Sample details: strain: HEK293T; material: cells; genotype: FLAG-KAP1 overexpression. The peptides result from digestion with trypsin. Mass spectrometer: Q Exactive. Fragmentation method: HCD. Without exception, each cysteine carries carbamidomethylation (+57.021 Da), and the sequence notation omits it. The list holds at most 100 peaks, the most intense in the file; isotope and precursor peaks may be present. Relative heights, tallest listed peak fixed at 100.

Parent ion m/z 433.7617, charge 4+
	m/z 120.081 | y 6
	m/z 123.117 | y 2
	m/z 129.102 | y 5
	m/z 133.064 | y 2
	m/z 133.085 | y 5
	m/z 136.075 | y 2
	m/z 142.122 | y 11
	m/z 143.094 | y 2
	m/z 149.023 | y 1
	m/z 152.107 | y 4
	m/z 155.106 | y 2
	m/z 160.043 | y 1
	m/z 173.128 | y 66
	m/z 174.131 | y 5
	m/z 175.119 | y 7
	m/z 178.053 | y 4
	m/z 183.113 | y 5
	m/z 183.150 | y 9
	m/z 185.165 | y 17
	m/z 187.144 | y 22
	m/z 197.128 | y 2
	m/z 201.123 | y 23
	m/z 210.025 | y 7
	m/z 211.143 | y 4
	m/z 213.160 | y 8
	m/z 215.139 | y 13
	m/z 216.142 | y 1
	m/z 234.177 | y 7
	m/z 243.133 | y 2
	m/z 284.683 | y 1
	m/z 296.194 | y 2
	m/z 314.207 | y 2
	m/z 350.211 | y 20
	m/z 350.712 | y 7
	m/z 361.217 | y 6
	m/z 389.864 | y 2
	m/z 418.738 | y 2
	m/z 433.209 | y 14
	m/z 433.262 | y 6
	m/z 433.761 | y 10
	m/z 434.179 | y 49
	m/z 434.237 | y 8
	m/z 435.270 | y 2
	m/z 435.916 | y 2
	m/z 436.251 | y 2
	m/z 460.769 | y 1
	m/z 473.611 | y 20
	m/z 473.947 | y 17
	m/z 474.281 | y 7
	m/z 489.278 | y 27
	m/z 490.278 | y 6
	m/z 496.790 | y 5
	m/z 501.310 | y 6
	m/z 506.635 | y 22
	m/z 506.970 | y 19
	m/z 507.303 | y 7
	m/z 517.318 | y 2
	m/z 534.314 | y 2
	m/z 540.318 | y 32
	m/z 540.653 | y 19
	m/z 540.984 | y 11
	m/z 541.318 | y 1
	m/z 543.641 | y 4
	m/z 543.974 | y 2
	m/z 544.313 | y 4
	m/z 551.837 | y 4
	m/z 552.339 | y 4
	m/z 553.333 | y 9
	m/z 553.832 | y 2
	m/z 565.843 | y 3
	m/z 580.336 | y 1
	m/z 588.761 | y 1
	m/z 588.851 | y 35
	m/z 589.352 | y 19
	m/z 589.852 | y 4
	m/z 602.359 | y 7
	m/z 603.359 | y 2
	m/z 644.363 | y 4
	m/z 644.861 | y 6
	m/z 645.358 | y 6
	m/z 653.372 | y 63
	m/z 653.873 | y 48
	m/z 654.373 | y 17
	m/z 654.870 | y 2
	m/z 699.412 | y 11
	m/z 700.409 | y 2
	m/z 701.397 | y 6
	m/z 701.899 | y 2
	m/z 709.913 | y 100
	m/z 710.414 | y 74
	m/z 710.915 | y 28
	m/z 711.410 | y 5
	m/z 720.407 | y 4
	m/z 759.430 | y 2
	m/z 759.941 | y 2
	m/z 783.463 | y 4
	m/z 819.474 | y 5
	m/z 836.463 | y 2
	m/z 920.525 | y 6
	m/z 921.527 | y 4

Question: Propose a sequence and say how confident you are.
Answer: ITVLEALRHPIQVSR
Conf.: 0.99
Not ruled out: none close

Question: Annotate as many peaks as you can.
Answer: 175.119 y1, 361.217 y3, 489.278 y4, 602.359 y5, 699.412 y6, 350.211 y6 2+, 418.738 y7 2+, 496.790 y8 2+, 553.333 y9 2+, 588.851 y10 2+, 653.372 y11 2+, 435.916 y11 3+, 709.913 y12 2+, 473.611 y12 3+, 506.635 y13 3+, 540.318 y14 3+, 215.139 b2, 314.207 b3, 565.843 b10 2+, 580.336 y10-NH3 2+, 644.363 y11-H2O 2+, 644.861 y11-NH3 2+, 701.397 y12-NH3 2+, 197.128 b2-H2O, 296.194 b3-H2O, 187.144 a2, 433.761 precursor 4+, 173.128 int. TV-CO, 183.113 int. TV-H2O, 183.150 int. PI-CO, 185.165 int. VL-CO, 201.123 int. TV, 211.143 int. PI, 213.160 int. VL, 243.133 int. LE, 174.131 int. TV-CO isotope, 216.142 b2 isotope, 350.712 y6 2+ isotope, 436.251 y11 3+ isotope, 473.947 y12 3+ isotope, 474.281 y12 3+ 2nd isotope, 490.278 y4 isotope, 506.970 y13 3+ isotope, 507.303 y13 3+ 2nd isotope, 540.653 y14 3+ isotope, 540.984 y14 3+ 2nd isotope, 541.318 y14 3+ 3rd isotope, 553.832 y9 2+ isotope, 589.352 y10 2+ isotope, 589.852 y10 2+ 2nd isotope, 603.359 y5 isotope, 645.358 y11-NH3 2+ isotope, 653.873 y11 2+ isotope, 654.373 y11 2+ 2nd isotope, 654.870 y11 2+ 3rd isotope, 700.409 y6 isotope, 701.899 y12-NH3 2+ isotope, 710.414 y12 2+ isotope, 710.915 y12 2+ 2nd isotope, 711.410 y12 2+ 3rd isotope

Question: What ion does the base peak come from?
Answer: That peak, m/z 709.913, is y12 2+: the last 12 residues (LEALRHPIQVSR), charge 2+.

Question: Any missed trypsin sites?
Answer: 1 altogether: after R8.

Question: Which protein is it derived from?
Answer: ATPase family AAA domain-containing protein 3A (ATAD3A, Q9NVI7), residues 291 to 305; the same sequence is also encoded elsewhere (other genes: 1).